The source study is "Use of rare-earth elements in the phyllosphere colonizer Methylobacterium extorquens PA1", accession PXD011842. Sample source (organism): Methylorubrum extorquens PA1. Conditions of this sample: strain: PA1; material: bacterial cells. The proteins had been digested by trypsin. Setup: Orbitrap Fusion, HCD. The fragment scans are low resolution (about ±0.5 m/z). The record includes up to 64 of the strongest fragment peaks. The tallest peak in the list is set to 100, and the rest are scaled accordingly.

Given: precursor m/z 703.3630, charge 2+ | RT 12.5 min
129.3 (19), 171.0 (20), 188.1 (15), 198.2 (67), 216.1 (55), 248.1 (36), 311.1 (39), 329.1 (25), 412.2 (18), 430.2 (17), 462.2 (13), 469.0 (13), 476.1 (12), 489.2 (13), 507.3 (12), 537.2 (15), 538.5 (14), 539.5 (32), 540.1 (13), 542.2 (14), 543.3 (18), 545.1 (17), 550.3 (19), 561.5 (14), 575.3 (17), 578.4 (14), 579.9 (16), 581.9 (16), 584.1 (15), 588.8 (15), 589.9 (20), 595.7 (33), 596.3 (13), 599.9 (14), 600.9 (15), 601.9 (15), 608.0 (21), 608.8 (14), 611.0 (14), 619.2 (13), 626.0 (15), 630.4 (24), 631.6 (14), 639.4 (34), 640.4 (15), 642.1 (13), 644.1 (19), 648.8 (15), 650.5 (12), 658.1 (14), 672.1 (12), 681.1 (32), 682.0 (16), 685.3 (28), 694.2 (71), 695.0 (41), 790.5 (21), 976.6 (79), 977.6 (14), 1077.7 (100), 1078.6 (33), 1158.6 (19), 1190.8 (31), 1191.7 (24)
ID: [Carbamidomethyl]-ASLTGESPKTETK
ID confidence: fairly high
Modified residues: carbamidomethylation on the N-terminus
Molecular formula: C58H100N16O24
Monoisotopic mass: 1404.7096 Da
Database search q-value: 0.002
Neutral mass: 1404.711 Da
Residues whose order the peaks leave open: G5-E6, S7-E11, T12-K13
Peaks accounted for: 248.1 -> y2; 790.5 -> y7; 976.6 -> y9; 489.2 -> y9(2+); 1077.7 -> y10; 539.5 -> y10(2+); 1190.8 -> y11; 595.7 -> y11(2+); 639.4 -> y12(2+); 216.1 -> b2; 329.1 -> b3; 430.2 -> b4; 1158.6 -> b11; 198.2 -> b2-H2O; 311.1 -> b3-H2O; 412.2 -> b4-H2O; 685.3 -> b7-H2O; 188.1 -> a2; 129.3 -> b1 or y1-H2O; 630.4 -> b12(2+) or y12-H2O(2+); 694.2 -> p-H2O(2+); 977.6 -> y9+i; 1078.6 -> y10+i; 1191.7 -> y11+i